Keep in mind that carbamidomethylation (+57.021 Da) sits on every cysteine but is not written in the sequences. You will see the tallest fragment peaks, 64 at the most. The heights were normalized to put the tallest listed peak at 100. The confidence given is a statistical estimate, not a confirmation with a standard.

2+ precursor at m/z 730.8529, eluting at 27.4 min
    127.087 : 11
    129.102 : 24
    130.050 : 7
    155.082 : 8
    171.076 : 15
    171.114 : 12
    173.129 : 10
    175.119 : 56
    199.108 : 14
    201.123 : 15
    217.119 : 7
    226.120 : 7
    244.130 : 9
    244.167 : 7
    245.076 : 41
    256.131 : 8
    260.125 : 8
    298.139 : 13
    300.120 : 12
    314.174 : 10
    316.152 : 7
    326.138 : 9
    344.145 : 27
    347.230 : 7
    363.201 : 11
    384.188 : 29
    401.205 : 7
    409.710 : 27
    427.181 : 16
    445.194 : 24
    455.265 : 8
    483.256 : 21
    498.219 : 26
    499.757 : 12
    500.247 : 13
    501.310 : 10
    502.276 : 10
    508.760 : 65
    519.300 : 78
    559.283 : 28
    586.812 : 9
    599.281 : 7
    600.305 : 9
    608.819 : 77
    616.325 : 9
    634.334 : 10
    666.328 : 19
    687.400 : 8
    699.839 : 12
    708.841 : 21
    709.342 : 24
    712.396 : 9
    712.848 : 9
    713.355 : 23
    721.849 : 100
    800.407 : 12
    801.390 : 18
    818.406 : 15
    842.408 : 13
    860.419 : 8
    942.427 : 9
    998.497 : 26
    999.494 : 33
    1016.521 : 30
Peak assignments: 171.114: internal TP-CO; 173.129: internal VT-CO; 175.119: y1; 199.108: internal TP; 201.123: internal VT; 245.076: b2; 300.120: internal PSD; 316.152: a3; 326.138: b3-H2O; 344.145: b3; 409.710: y7 2+; 427.181: b4-H2O; 445.194: b4; 498.219: internal PTPSD; 499.757: y9-H2O 2+; 500.247: y9-NH3 2+; 502.276: y4-NH3; 508.760: y9 2+; 519.300: y4; 559.283: y10 2+; 600.305: y11-NH3 2+; 608.819: y11 2+; 634.334: y5; 666.328: y12 2+; 721.849: precursor-H2O 2+; 800.407: y7-H2O; 801.390: y7-NH3; 818.406: y7; 998.497: y9-H2O; 999.494: y9-NH3; 1016.521: y9
Best match: EDVTPTPSDSTRR
How sure: 0.99
Theoretical neutral mass: 1459.6903 Da
Precursor mass error: +0.6 ppm
Share of listed intensity explained: 69%
Backbone bonds with an ion: 8 of 12
Precursor neutral mass: 1459.691 Da
Peptide ends: one end was not made by the enzyme

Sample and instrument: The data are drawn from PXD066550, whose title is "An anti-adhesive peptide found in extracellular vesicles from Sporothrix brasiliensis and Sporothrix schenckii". The biological source of the sample is Sporothrix sp. Protein cleavage by trypsin. Precursors were fragmented using HCD; instrument: Orbitrap Exploris 480.